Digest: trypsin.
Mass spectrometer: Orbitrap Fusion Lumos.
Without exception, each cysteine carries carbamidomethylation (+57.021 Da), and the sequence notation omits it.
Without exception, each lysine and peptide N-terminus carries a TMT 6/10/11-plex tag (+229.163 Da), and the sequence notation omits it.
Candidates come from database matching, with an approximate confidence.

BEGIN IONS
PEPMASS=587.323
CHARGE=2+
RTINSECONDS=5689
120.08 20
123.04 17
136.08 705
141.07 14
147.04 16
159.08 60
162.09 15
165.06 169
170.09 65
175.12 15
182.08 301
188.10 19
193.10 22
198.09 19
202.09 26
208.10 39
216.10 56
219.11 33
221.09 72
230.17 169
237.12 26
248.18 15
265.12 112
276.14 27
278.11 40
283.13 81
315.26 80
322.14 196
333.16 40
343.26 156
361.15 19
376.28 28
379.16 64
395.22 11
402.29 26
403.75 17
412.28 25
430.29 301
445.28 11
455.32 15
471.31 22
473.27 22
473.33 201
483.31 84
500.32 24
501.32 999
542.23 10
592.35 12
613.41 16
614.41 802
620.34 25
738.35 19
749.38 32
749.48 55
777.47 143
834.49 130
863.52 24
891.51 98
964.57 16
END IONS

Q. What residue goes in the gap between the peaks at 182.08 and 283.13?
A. Gap 101.05: threonine (T), residue mass 101.05.

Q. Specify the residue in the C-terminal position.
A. It is tyrosine (Y).

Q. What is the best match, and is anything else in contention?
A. LSAIYGGTY - firm, 99%

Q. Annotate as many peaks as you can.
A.
136.08 immonium Y
141.07 internal SA-H2O
159.08 internal SA
182.08 y1
193.10 internal YG-CO
198.09 internal GGT-H2O
216.10 internal GGT
221.09 internal YG
230.17 intact tag
265.12 y2-H2O
278.11 internal YGG
283.13 y2
315.26 a1
322.14 y3-H2O
343.26 b1
379.16 y4-H2O
402.29 a2
412.28 b2-H2O
430.29 b2
473.33 a3
483.31 b3-H2O
501.32 b3
542.23 y5-H2O
614.41 b4
749.48 a5
777.47 b5
834.49 b6
863.52 a7
891.51 b7

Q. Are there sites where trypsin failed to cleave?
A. Count: 0.

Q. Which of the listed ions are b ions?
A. b1, b2, b3, b4, b5, b6 and b7.

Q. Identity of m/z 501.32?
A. Assignment for m/z 501.32: b3, i.e. the first 3 residues (LSA), charge 1+.